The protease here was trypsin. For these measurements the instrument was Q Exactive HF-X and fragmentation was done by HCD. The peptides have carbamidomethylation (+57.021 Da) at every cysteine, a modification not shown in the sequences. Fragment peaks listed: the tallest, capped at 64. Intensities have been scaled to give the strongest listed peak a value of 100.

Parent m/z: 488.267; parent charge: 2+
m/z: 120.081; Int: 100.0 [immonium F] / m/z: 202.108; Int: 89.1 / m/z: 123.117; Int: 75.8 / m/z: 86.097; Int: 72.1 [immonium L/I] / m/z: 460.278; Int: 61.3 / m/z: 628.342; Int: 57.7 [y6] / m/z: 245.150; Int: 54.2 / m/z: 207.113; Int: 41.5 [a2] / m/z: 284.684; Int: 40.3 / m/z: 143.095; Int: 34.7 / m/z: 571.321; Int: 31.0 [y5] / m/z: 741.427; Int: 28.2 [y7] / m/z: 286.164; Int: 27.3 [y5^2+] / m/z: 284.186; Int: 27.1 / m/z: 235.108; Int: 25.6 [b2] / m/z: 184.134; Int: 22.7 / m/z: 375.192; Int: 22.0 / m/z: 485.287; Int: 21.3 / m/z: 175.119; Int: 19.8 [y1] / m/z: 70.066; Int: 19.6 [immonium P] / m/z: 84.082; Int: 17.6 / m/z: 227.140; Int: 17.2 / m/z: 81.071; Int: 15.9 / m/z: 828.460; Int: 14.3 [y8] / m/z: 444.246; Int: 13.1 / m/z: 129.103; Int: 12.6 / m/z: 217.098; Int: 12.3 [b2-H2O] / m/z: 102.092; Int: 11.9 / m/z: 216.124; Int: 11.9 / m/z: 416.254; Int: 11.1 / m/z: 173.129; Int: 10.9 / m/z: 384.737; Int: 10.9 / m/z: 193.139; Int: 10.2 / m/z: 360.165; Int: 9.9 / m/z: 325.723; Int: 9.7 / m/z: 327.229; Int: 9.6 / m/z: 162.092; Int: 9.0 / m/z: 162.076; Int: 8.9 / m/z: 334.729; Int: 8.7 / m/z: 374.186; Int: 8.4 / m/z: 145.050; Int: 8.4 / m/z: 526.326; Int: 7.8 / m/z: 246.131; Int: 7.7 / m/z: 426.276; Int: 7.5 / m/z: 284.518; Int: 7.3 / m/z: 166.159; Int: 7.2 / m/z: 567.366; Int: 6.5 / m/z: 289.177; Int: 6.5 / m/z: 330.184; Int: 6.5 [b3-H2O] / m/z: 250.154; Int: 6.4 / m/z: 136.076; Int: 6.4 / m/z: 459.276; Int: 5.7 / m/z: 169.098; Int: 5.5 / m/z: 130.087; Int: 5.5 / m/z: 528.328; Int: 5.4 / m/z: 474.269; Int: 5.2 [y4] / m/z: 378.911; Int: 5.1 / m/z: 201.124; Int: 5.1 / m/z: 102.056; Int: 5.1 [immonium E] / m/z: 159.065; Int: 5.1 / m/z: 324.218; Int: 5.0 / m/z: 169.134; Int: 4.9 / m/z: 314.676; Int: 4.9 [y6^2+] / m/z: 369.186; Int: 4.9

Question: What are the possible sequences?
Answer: FSLGPVAER - high, 99%

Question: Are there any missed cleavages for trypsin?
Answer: There are none.

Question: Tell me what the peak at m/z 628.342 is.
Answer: You are looking at y6 at m/z 628.342, which corresponds to the last 6 residues (GPVAER), charge 1+.

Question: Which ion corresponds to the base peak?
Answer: The identity of the m/z 120.081 peak is immonium F: the immonium ion of phenylalanine.